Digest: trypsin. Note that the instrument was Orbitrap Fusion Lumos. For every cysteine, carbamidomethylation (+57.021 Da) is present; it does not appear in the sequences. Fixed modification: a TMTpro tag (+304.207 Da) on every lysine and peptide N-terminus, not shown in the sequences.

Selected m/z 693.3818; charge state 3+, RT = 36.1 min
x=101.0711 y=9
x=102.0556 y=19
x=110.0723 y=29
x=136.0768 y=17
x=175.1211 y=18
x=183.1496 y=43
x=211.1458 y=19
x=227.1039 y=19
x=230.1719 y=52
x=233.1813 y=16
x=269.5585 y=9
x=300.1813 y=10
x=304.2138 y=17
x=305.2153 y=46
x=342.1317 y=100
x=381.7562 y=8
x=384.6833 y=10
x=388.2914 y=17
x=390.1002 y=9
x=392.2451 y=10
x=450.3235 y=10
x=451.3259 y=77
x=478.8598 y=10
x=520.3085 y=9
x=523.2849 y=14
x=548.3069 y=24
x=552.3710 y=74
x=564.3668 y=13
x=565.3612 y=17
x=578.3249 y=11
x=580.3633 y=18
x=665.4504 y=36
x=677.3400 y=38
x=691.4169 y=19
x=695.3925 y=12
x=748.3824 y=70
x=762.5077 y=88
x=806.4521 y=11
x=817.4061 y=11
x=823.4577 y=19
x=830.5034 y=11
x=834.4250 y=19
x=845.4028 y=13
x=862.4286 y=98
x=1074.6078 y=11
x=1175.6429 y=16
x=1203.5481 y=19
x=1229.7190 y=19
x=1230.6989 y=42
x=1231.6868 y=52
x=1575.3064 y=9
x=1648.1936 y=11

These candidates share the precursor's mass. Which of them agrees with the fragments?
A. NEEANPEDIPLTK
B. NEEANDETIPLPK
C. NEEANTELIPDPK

A, namely NEEANPEDIPLTK.

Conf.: 0.99
Identified fragments: y1 (451.3259); y2 (552.3710); y3 (665.4504); y4 (762.5077); y4 2+ (381.7562); b2 (548.3069); b3 (677.3400); b4 (748.3824); b5 (862.4286); b8 (1203.5481); b5-NH3 (845.4028); a2 (520.3085); a5 (834.4250); int(IP-CO) (183.1496); int(IP) (211.1458); int(PE) (227.1039); int(PED) (342.1317); immonium E (102.0556); tag ion (305.2153)